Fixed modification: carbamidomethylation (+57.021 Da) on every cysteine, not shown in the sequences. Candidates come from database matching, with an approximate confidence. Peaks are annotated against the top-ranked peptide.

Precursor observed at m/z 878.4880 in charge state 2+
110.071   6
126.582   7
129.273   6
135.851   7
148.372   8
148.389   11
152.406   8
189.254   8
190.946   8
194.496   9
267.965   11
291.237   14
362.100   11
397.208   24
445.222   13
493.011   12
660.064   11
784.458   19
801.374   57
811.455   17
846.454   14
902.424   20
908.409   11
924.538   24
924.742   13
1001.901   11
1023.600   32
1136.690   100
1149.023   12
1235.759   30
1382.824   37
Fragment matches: 291.24 (y2); 811.46 (y6); 924.54 (y7); 1023.60 (y8); 1136.69 (y9); 1235.76 (y10); 1382.82 (y11); 784.46 (y14++)
Best hit: GMGGAFVLVLYDEIK[+8.0142]K[+8.0142]
Match probability: 0.50
Lower-ranked matches: GMGGAFVLVLYDELK[+8.0142]K[+8.0142] (0.50)
The I/L forms fit the peaks equally well.

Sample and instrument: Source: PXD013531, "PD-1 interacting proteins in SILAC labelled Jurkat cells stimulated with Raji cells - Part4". organism=Homo sapiens. The study identifies proteins that interact with PD-1 in Jurkat T cells expressing Twin-Strep-tagged PD-1 after contact with SILAC heavy-labelled Raji B cells, expressing or lacking PD-L1, that present the superantigen SEE. Cells were analysed before stimulation and after 2 min of stimulation, in three independent replicates. Conditions of this sample: strain: Jurkat T cells with heavy-labelled Raji B cells; material: PD-1-OST affinity-purified complexes from cell lysate; extract: Strep-Tactin affinity purification. Cleaved with trypsin. Data were collected on Orbitrap Fusion Lumos. Processing: isotope clusters collapsed and converted to charge 1; other peaks left as measured.